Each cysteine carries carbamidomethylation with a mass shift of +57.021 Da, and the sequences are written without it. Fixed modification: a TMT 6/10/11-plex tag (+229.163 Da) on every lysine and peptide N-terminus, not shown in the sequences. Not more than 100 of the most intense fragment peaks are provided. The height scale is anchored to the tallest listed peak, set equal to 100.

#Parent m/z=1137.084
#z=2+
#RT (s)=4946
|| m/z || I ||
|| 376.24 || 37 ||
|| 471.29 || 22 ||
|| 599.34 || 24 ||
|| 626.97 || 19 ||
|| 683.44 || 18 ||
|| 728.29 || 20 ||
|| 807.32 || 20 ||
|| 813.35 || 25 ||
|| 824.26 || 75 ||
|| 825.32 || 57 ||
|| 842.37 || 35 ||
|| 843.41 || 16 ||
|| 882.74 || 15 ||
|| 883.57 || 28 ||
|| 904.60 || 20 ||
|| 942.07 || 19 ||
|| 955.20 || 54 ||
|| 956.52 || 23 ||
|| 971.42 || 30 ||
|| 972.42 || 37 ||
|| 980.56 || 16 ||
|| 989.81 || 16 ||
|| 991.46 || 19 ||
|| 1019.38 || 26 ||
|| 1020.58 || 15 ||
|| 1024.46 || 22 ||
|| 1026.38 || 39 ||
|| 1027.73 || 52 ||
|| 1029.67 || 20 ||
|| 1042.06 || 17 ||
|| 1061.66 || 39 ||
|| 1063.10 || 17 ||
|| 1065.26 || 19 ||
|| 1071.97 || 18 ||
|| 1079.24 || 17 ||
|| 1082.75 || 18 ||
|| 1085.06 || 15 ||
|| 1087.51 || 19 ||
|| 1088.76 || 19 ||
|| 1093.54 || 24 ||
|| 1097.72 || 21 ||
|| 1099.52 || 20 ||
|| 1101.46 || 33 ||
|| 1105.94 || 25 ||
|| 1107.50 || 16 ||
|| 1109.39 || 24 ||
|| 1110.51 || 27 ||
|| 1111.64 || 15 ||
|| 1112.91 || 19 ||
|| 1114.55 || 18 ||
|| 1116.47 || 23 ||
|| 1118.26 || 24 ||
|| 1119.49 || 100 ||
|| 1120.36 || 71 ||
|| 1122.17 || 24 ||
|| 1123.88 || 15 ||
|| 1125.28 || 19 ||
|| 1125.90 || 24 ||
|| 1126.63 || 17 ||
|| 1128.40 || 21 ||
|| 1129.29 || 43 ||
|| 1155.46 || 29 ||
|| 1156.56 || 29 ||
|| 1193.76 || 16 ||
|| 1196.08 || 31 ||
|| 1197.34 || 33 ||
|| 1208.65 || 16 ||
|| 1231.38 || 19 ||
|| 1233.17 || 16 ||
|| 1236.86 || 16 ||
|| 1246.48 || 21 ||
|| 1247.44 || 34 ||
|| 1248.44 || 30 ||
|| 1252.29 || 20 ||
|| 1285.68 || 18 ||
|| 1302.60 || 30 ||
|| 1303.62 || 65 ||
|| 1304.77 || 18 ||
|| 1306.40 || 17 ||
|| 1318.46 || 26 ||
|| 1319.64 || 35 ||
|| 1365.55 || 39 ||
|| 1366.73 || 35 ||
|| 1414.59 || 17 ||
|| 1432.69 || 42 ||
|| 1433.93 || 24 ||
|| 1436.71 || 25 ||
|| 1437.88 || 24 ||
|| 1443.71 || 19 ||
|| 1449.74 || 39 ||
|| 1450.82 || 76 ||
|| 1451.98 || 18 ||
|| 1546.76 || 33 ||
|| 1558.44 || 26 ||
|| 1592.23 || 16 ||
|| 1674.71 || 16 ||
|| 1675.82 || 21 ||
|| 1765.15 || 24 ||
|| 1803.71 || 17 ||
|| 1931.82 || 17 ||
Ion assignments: 824.26 = y6; 971.42 = y7; 1247.44 = y9; 1318.46 = y10; 1674.71 = y13; 471.29 = b2; 599.34 = b3; 728.29 = b4; 842.37 = b5; 1026.38 = b7; 1155.46 = b8; 1302.60 = b9; 1449.74 = b10; 1546.76 = b11; 807.32 = y6-NH3; 1414.59 = y11-NH3; 843.41 = b5 iso1; 1248.44 = y9 iso1
Leading candidate: LQQENLAEFFPQNYFR [confident, 99%]
PTMs: only the fixed ones; Formula: C103[13C]4H154N25[15N]O29; Calculated monoisotopic mass: 2272.1480 Da; Explained intensity: 20%; Bond coverage: 10 of 15; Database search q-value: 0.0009; Species: Homo sapiens; Observed mass: 2272.153 Da; Order not shown by the fragments: L1-Q2, Q12-R16

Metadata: Organism: Homo sapiens. Sample details: material: cells (streptavidin-enriched proximity-labeled proteins); genotype: doxycycline-inducible AT1R-APEX overexpression; extract: biotin-streptavidin enrichment; method: TMT multiplexed labeling, Orbitrap. The digestion used trypsin. Fragmentation = CID. Fragment masses are of low resolution, good to about 0.5 m/z.